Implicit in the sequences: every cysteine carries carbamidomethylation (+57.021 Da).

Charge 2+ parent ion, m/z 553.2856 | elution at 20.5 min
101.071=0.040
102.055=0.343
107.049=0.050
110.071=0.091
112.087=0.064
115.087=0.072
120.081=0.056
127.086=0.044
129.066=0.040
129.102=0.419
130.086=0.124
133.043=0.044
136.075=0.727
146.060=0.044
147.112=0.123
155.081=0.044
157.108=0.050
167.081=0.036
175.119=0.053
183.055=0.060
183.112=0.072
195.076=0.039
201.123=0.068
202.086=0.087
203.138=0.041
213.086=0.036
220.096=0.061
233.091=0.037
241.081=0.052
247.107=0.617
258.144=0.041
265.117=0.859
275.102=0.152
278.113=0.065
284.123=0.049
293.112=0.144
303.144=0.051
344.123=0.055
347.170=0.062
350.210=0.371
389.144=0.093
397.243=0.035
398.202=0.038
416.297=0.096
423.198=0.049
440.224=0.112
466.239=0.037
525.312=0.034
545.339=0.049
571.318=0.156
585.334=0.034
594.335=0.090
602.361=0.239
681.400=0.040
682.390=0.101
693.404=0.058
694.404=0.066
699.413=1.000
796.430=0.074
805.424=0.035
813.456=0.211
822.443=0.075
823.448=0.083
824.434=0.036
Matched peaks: 147.112 (y1) | 416.297 (y3) | 545.339 (y4) | 602.361 (y5) | 699.413 (y6) | 350.210 (y6 2+) | 813.456 (y7) | 293.112 (b2) | 129.102 (y1-H2O) | 130.086 (y1-NH3) | 585.334 (y5-NH3) | 681.400 (y6-H2O) | 682.390 (y6-NH3) | 796.430 (y7-NH3) | 275.102 (b2-H2O) | 389.144 (b3-H2O) | 102.055 (a1) | 265.117 (a2) | 127.086 (internal PG-CO) | 155.081 (internal PG) | 278.113 (internal YN) | 284.123 (internal PGE) | 440.224 (internal PGER) | 112.087 (immonium R-NH3) | 136.075 (immonium Y)
Rank 1: EYNPGERIK
P(correct): 99%
Modified residues: none | Molecular formula: C48H76N14O16 | Precursor error: +0.2 ppm | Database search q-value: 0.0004 | Protein's organism: Equus caballus | Residues whose order the peaks leave open: E1-Y2, R7-I8

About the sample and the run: Sample: Equus caballus. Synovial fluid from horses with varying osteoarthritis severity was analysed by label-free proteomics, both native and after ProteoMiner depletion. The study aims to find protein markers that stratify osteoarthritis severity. Sample conditions: material: synovial fluid; extract: ProteoMiner depleted. Protease: trypsin. What were the spectra measured on? Q Exactive.